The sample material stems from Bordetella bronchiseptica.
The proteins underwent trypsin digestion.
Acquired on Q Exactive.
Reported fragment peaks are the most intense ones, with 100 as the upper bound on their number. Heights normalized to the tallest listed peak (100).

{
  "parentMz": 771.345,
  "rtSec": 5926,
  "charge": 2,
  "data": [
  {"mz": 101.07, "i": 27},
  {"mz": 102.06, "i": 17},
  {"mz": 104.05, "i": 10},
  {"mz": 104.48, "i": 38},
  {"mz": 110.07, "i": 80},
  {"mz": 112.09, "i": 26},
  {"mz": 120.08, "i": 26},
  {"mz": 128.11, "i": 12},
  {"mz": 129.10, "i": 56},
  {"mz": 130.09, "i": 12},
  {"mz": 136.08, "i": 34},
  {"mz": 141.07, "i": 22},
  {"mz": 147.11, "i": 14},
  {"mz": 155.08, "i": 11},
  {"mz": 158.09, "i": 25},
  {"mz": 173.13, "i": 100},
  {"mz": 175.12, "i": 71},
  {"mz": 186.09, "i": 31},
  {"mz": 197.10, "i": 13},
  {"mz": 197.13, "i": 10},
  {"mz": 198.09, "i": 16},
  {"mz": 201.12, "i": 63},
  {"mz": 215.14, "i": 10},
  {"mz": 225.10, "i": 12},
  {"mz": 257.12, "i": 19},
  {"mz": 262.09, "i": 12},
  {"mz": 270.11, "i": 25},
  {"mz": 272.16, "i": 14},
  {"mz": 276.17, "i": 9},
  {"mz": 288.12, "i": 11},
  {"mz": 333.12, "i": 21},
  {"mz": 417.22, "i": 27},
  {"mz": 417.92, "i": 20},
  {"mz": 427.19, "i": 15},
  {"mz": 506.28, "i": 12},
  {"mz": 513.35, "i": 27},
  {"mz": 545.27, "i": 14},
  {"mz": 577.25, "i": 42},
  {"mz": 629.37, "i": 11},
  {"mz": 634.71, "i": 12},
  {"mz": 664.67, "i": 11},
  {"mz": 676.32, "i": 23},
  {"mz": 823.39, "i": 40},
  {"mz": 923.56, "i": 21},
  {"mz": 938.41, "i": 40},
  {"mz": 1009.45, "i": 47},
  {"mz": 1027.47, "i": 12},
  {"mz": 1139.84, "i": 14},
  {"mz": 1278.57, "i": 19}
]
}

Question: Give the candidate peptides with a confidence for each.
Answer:
1. TVANM(ox)ADFVC(cam)GANR	0.99

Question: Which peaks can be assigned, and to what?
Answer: 104.05 (Imm-M); 112.09 (Imm-R-NH3); 120.08 (Imm-F); 158.09 (y1-NH3); 173.13 (a2); 175.12 (y1); 186.09 (AN internal); 201.12 (b2); 262.09 (NM(ox) internal); 272.16 (b3); 333.12 (ANM(ox) internal); 417.22 (y4); 577.25 (y5); 676.32 (y6); 823.39 (y7); 938.41 (y8); 1009.45 (y9)